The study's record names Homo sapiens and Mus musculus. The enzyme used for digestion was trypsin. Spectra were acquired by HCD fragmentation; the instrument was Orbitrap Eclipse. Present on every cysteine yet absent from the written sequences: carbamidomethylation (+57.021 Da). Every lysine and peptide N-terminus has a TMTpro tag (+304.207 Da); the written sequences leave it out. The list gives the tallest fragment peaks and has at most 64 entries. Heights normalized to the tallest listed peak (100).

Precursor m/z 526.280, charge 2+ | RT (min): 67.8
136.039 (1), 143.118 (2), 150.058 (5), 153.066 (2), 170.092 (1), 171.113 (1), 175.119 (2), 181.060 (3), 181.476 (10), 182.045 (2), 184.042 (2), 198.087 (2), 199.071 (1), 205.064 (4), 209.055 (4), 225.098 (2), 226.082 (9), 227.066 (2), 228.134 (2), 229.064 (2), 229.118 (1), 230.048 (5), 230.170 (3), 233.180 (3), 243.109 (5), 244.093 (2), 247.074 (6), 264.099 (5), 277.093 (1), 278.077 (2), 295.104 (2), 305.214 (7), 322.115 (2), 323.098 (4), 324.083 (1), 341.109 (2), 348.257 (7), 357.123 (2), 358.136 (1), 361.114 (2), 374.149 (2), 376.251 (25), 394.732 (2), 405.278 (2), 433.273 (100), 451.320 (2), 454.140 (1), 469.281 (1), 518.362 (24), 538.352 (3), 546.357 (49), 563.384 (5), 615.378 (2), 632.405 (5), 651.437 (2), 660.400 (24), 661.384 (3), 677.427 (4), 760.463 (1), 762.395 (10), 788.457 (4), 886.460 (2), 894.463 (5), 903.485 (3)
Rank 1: AGLNQNM (confidence 0.90); alternatively AGINQNM (confidence 0.05)
Molecular formula: C37[13C]7H75N11[15N]2O14S | Monoisotopic mass: 1050.5453 Da | Observed mass: 1050.545 Da
Matched peaks under the best match:
136.039 1 ?
143.118 2 internal GL-CO
150.058 5 y1
153.066 2 ?
170.092 1 ?
171.113 1 internal GL
175.119 2 ?
181.060 3 ?
181.476 10 ?
182.045 2 ?
184.042 2 ?
198.087 2 ?
199.071 1 ?
205.064 4 ?
209.055 4 ?
225.098 2 ?
226.082 9 ?
227.066 2 ?
228.134 2 internal LN
229.064 2 ?
229.118 1 ?
230.048 5 ?
230.170 3 ?
233.180 3 ?
243.109 5 internal NQ
244.093 2 ?
247.074 6 y2-NH3
264.099 5 y2
277.093 1 ?
278.077 2 ?
295.104 2 ?
305.214 7 cleaved tag
322.115 2 ?
323.098 4 ?
324.083 1 ?
341.109 2 ?
348.257 7 a1
357.123 2 ?
358.136 1 ?
361.114 2 ?
374.149 2 y3-H2O
376.251 25 b1
394.732 2 ?
405.278 2 a2
433.273 100 b2
451.320 2 ?
454.140 1 ?
469.281 1 ?
518.362 24 a3
538.352 3 ?
546.357 49 b3
563.384 5 ?
615.378 2 ?
632.405 5 a4
651.437 2 ?
660.400 24 b4
661.384 3 ?
677.427 4 ?
760.463 1 a5
762.395 10 ?
788.457 4 b5
886.460 2 ?
894.463 5 ?
903.485 3 ?